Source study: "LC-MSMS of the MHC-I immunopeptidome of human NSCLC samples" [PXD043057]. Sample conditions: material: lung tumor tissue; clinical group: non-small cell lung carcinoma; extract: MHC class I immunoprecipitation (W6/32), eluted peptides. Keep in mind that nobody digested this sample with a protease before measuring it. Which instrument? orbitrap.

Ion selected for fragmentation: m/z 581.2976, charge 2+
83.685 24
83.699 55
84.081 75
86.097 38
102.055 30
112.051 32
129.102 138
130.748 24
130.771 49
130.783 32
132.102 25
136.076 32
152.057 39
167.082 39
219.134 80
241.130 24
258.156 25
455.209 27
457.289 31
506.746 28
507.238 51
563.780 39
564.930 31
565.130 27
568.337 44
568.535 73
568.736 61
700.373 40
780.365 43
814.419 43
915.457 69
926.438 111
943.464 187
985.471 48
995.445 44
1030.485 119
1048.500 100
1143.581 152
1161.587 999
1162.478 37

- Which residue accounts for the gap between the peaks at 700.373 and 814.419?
  It works out to 114.046, which fits asparagine (N) (residue mass 114.043).

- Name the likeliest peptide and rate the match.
  - TRAKDQNESL - secure, 99%

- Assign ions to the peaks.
  132.102 y(1) +L | 219.134 y(2) +S | 258.156 b(2) +TR | 457.289 b(4) +AK | 700.373 b(6) +DQ | 814.419 b(7) +N | 943.464 b(8) +E | 1030.485 b(9) +S | 241.130 b(2)-17 | 926.438 b(8)-17 | 506.746 b(9)-18(2+) | 507.238 b(9)-17(2+) | 1161.587 parent | 84.081 immonium K-17 | 86.097 immonium L/I | 102.055 immonium E